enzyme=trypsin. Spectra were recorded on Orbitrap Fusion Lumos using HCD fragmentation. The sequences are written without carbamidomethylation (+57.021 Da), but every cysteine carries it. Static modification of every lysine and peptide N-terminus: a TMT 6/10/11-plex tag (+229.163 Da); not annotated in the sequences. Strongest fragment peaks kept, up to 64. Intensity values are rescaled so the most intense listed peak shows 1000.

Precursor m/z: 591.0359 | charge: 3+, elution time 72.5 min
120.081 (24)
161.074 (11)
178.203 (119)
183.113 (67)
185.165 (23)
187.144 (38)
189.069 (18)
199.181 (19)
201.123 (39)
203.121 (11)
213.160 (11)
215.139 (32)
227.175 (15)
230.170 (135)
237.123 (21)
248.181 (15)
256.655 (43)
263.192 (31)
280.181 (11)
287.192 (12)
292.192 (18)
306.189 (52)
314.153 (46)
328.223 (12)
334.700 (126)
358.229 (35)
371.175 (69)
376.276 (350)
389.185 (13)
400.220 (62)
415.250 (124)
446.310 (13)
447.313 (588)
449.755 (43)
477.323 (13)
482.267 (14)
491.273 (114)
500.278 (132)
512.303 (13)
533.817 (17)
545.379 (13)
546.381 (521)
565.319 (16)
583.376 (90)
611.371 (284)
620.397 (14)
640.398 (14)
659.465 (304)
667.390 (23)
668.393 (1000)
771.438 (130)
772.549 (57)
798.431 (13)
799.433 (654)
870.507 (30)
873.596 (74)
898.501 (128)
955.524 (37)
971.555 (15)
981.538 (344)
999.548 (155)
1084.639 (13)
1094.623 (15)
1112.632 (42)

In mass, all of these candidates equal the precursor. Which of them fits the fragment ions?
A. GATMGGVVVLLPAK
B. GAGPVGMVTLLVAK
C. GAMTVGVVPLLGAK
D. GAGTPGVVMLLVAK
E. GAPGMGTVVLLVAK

Answer: B
Matched b and y ion counts: 4 for A, 16 for B, 4 for C, 10 for D and 10 for E.

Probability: 0.99
Ions assigned: 161.074 -> internal GM-CO; 183.113 -> internal VT-H2O; 185.165 -> internal LV-CO; 187.144 -> internal TL-CO; 189.069 -> internal GM; 199.181 -> internal LL-CO; 201.123 -> internal VT; 213.160 -> internal LV; 215.139 -> internal TL; 227.175 -> internal LL; 230.170 -> whole tag; 287.192 -> b1; 328.223 -> internal TLL; 358.229 -> b2; 376.276 -> y1; 389.185 -> internal GMVT; 415.250 -> b3; 447.313 -> y2; 512.303 -> b4; 546.381 -> y3; 583.376 -> a5; 611.371 -> b5; 640.398 -> a6; 659.465 -> y4; 668.393 -> b6; 771.438 -> a7; 772.549 -> y5; 799.433 -> b7; 870.507 -> a8; 873.596 -> y6; 898.501 -> b8; 971.555 -> a9; 981.538 -> b9-H2O; 999.548 -> b9; 1084.639 -> a10; 1094.623 -> b10-H2O; 1112.632 -> b10